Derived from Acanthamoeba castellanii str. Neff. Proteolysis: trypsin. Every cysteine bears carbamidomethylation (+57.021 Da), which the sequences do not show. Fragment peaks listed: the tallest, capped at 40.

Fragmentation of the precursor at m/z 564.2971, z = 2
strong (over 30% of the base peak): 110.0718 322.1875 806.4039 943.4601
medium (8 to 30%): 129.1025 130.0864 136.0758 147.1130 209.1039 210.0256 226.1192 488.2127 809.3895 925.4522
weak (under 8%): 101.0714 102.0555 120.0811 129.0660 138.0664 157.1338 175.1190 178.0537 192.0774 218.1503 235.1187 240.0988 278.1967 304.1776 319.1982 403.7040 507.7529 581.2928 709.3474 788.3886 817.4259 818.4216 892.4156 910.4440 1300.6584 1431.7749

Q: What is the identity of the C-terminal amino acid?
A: Lysine, written K.

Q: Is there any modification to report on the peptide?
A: No modification to report.

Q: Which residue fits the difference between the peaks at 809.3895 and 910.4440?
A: The interval measures 101.0545 and matches threonine (T), residue mass 101.0477.

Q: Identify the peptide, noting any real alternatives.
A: IAHPQFDTAK
How sure: 99%

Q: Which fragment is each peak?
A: 101.07 [imm. Q], 110.07 [imm. H], 120.08 [imm. F], 129.10 [y1-H2O], 130.09 [y1-NH3], 147.11 [y1], 157.13 [a2], 209.10 [int. AH], 218.15 [y2], 226.12 [int. PQ], 235.12 [int. HP], 304.18 [b3-H2O], 319.20 [y3], 322.19 [b3], 403.70 [y7(2+)], 488.21 [int. PQFD], 507.75 [y9(2+)], 581.29 [y5], 709.35 [y6], 788.39 [y7-H2O], 806.40 [y7], 809.39 [b7], 910.44 [b8], 925.45 [y8-H2O], 943.46 [y8]

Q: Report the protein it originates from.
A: 4-hydroxyphenylpyruvate dioxygenase (ACA1_290240, L8HJ93), residues 94 to 103.

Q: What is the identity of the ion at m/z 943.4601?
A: That peak, m/z 943.4601, is y8: the last 8 residues (HPQFDTAK), charge 1+.

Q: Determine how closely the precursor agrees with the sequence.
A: Using the theoretical m/z of 564.2958, one obtains an error of +2.2 ppm.

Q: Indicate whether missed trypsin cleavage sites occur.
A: Zero missed sites.